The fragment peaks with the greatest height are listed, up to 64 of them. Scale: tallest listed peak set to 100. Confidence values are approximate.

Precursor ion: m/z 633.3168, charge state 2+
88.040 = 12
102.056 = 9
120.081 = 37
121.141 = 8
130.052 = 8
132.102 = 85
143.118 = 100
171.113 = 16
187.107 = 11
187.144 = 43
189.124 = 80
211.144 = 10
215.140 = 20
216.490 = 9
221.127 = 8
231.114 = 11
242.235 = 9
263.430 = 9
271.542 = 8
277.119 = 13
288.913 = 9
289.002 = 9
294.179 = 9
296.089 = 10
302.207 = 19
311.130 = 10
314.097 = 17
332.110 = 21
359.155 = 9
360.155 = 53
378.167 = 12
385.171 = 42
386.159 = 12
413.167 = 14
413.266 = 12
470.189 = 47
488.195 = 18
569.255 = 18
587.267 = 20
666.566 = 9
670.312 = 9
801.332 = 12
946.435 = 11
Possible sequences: {"ESDVGVEFTLGI": "99%"}
Modifications: none; Molecular formula: C56H88N12O21; Calculated mass: 1264.6187 Da; Mass error: +0.3 ppm; Matched intensity: 62%; Backbone bonds with an ion: 6 of 11; Protein: Succinate--CoA ligase [ADP-forming] subunit beta, mitochondrial (BJF96_g4106, A0AA44WJR1); Position in protein: 437-448; Observed mass: 1264.619 Da
Fragment annotation: 88.04 is imm. D, 102.06 is a1, 120.08 is imm. F, 132.10 is y1, 171.11 is y2-H2O, 187.14 is int. TL-CO, 189.12 is y2, 215.14 is int. TL, 277.12 is int. EF, 302.21 is y3, 314.10 is b3-H2O, 332.11 is b3, 359.16 is int. SDVG, 360.16 is int. EFT-H2O, 378.17 is int. EFT, 413.17 is b4-H2O, 470.19 is b5-H2O, 488.20 is b5, 569.26 is b6-H2O, 587.27 is b6

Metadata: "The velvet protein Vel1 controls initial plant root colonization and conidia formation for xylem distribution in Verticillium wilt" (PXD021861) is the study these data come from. Species of origin: Verticillium dahliae JR2. Sample conditions: strain: JR2; material: mycelium; medium: potato dextrose medium; time: 72 h growth; extract: GFP-Trap affinity pull-down. Proteins were digested with trypsin. Instrument = Q Exactive HF. Note that fragments of known charge are reported as if singly charged.